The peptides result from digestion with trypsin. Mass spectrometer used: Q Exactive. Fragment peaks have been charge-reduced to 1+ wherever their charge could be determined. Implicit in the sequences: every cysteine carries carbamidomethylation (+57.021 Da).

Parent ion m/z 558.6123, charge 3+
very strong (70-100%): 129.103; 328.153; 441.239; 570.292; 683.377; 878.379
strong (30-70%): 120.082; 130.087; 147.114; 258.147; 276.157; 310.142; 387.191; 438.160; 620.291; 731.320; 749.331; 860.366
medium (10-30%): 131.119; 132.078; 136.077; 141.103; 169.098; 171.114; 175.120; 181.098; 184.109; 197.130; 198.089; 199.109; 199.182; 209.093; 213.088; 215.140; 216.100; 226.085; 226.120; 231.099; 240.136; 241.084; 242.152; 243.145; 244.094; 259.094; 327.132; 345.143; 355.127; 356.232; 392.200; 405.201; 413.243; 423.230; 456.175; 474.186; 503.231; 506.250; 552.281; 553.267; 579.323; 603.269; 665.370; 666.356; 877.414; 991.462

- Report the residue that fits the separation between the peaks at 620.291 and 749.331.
  Delta = 129.040; match: glutamate (E) (residue mass 129.043).

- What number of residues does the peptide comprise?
  The peptide is 14 residues long.

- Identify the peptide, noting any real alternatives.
  NKPTELLEENTEEK [high, 99%]

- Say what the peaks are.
  683.38  b6
129.10  y1-H2O
878.38  y7
570.29  b5
328.15  PTE internal
441.24  PTEL internal
749.33  y6
276.16  y2
258.15  y2-H2O
147.11  y1
620.29  y5
310.14  PTE-H2O internal
387.19  y3-H2O
860.37  y7-H2O
130.09  y1-NH3
731.32  y6-H2O
243.15  b2
226.12  b2-NH3
506.25  y4
231.10  TE internal
181.10  PT-H2O internal
259.09  EE internal
991.46  y8
553.27  b5-NH3
199.11  PT internal
241.08  EE-H2O internal
327.13  ENT-H2O internal
216.10  NT internal
666.36  b6-NH3
405.20  y3
213.09  TE-H2O internal
226.09  EN-H2O internal
171.11  PT-CO internal
603.27  y5-NH3
198.09  NT-H2O internal
345.14  ENT internal
474.19  EENT internal
665.37  b6-H2O
244.09  EN internal
552.28  b5-H2O

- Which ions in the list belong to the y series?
  y1, y2, y3, y4, y5, y6, y7 and y8.

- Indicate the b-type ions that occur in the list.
  b2, b5 and b6.

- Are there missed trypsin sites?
  Missed sites: 0.

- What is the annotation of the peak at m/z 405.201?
  m/z 405.201 represents y3, namely the last 3 residues (EEK), charge 1+.